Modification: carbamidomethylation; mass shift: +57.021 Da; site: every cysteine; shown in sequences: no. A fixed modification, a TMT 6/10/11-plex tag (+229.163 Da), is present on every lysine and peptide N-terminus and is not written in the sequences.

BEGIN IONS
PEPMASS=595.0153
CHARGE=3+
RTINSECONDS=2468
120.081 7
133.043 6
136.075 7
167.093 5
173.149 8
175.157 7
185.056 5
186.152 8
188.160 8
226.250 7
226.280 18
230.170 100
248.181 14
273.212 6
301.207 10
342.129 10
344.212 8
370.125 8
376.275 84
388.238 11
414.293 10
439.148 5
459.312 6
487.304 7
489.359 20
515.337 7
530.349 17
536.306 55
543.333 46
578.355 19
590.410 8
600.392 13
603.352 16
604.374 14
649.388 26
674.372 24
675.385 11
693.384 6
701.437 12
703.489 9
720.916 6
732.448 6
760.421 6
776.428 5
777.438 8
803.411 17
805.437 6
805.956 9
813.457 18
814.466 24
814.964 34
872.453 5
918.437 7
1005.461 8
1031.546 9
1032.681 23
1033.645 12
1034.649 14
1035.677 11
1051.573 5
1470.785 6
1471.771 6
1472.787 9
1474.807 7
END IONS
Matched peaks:
120.081: imm(F)
230.170: intact tag
344.212: b1
376.275: y1
578.355: y3
603.352: b6++
604.374: b3
693.384: y4
Leading candidate: NFLKEDAMK
How sure: 95%
PTMs: only the fixed ones
Molecular formula: C72[13C]12H138N15[15N]3O21S
Calculated mass: 1782.0318 Da
Protein match: MHC class I polypeptide-related sequence A (MICA, Q29983)
Residues: 167-175
Protein's organism: Homo sapiens
Order not shown by the fragments: F2-L3, K4-E5, A7-M8

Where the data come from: Sample from Homo sapiens. Recorded for this sample: strain: SaOS-2; material: osteosarcoma cells; tmt mix: MST4 overexpression and empty vector control, three replicates each. Digestion: trypsin. The instrument was Orbitrap Fusion, and the fragmentation method was HCD.